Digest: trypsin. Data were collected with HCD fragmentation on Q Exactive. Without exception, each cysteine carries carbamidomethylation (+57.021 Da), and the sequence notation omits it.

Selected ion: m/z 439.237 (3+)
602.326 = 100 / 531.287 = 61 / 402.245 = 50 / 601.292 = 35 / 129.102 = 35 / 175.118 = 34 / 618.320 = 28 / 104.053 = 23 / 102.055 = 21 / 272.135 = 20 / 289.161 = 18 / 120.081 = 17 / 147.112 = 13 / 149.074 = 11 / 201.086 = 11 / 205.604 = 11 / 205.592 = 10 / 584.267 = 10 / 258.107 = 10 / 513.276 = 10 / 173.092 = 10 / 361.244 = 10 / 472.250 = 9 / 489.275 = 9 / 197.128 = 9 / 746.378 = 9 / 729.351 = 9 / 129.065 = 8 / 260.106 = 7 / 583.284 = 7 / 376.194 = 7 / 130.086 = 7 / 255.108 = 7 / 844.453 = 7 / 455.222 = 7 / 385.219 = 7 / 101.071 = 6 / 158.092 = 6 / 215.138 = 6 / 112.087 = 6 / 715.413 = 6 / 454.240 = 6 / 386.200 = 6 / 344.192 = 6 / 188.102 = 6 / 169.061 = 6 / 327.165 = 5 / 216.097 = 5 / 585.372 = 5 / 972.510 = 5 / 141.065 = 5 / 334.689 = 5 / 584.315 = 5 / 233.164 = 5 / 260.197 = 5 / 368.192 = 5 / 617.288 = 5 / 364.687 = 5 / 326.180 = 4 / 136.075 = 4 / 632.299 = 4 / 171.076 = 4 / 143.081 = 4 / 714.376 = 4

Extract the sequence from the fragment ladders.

In neutral form, the 3+ precursor at m/z 439.237 has a mass of 1314.689 Da.

y ions: C-terminus first, starting mass water plus a proton (19.018):
y1 175.118: +156.100 = R
y2 289.161: +114.043 = N
y3 402.245: +113.084 = L/I
y4 531.287: +129.042 = E
y5 602.326: +71.039 = A
y6 715.413: +113.087 = L/I
y7 844.453: +129.040 = E
y8 972.510: +128.057 = Q
From the last y ion to the intact peptide (MH+): 343.19 = an unassigned stretch

Reading from the N-terminal end, the b series starts at a proton (1.007):
b2 216.097: +215.090 = a mass that would fit N + T, or Q + S
b3 344.192: +128.095 = K
b4 472.250: +128.058 = Q
b5 601.292: +129.042 = E
b6 714.376: +113.084 = L/I

Partial sequence: (215.090 Da)KQELAELNR. Mass does not tell L from I, so L stands for either.

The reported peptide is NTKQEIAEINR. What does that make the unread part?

NT accounts for the 215.090 gap (calc. 215.091).
Its calculated mass is 1314.689 Da, and the precursor gives 1314.689.

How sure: 99%
Peak identities: [(101.071, "imm Q"), (102.055, "imm E"), (112.087, "imm R-17"), (158.092, "y1-17"), (173.092, "internal AE-28"), (175.118, "y1"), (188.102, "a2"), (201.086, "internal AE"), (216.097, "b2"), (258.107, "internal QE"), (272.135, "y2-17"), (289.161, "y2"), (326.180, "b3-18"), (327.165, "b3-17"), (344.192, "b3"), (368.192, "internal KQE-18"), (385.219, "y3-17"), (386.200, "internal KQE"), (402.245, "y3"), (454.240, "b4-18"), (455.222, "b4-17"), (472.250, "b4"), (513.276, "y4-18"), (531.287, "y4"), (583.284, "b5-18"), (584.267, "b5-17"), (584.315, "y5-18"), (601.292, "b5"), (602.326, "y5"), (714.376, "b6"), (715.413, "y6"), (844.453, "y7"), (972.510, "y8")]